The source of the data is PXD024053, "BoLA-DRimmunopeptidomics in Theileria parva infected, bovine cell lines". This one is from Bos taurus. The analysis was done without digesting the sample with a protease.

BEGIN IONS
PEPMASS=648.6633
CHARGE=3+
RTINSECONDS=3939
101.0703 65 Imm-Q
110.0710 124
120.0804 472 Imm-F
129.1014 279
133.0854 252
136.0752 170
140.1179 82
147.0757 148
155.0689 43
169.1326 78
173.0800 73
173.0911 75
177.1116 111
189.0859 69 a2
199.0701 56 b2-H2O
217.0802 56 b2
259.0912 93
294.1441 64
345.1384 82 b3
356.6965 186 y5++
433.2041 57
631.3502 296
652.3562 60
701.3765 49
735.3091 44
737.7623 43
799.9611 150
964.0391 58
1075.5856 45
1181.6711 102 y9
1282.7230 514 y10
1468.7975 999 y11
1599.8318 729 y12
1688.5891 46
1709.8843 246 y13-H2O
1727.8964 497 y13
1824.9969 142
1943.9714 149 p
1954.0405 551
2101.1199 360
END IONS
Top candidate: DTQMWTILKDSRFFR (prob. 0.90)
Modified residues: none
Calculated monoisotopic mass: 1942.9724 Da
Bonds covered: 6 of 14
Neutral mass: 1942.968 Da